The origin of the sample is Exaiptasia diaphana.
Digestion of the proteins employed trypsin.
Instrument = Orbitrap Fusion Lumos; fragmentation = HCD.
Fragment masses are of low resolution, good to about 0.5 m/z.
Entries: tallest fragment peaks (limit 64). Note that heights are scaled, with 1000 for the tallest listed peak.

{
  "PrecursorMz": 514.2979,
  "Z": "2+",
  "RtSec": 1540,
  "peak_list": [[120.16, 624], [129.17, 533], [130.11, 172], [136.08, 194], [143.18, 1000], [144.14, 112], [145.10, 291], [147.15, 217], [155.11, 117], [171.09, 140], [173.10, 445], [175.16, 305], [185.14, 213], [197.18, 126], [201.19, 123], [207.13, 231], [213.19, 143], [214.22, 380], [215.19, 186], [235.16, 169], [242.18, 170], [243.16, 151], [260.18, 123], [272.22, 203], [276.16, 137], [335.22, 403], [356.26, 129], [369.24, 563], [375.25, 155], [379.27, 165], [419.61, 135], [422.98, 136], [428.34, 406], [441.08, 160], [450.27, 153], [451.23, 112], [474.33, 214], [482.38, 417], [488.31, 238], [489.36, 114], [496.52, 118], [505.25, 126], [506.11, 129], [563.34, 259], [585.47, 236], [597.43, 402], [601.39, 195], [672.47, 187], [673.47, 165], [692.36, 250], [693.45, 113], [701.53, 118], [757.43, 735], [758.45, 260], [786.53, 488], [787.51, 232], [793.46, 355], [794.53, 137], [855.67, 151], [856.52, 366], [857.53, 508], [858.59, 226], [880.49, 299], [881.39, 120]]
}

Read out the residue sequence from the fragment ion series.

The precursor sits at m/z 514.2979 with charge 2+, so the neutral mass is 1026.581 Da.

y series, C-terminal residue first, counted from water plus a proton (19.018):
y1 147.15: +128.13 = K/Q
y2 260.18: +113.03 = L/I
y(n) 488.31: +228.13 = a gap that fits D + L/I, or E + V, or M + P, or N + N (order open)
y(n) 601.39: +113.08 = L/I
y(n) 672.47: +71.08 = A
y(n) 786.53: +114.06 = N
y(n) 857.53: +71.00 = A
Gap between the last y ion and the whole peptide (MH+): 170.06 = L/I with the terminal +57.02

b ladder from the N-terminus, baseline proton = 1.007:
b1 171.09: +170.08 = L/I with the terminal +57.02
b2 242.18: +71.09 = A
b3 356.26: +114.08 = N
b(n) 597.43: +241.17 = a gap that fits K/Q + L/I (order open)

Given the precursor mass, the b ion at 597.43 and the y ion at 488.31 break bonds that are 57.14 apart: G
Given the precursor mass, the b ion at 597.43 and the y ion at 260.18 break bonds that are 170.99 apart: a gap that fits G + N (order open)

What the steps support is [Carbamidomethyl]-LANALG<gap 170.99>L(K/Q); they leave the rest open. Mass does not tell L from I, so L stands for either.

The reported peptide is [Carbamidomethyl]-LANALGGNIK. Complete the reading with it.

GN accounts for the 170.99 gap (calc. 171.064).
Total: 1026.582 Da calculated, 1026.581 Da from the precursor.

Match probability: 0.85
Assignments:
- 147.15: y1
- 260.18: y2
- 488.31: y5
- 601.39: y6
- 672.47: y7
- 786.53: y8
- 857.53: y9
- 171.09: b1
- 242.18: b2
- 356.26: b3
- 597.43: b6
- 129.17: y1-H2O
- 143.18: a1
- 214.22: a2
- 505.25: p-H2O 2+
- 787.51: y8 isotope
- 858.59: y9 isotope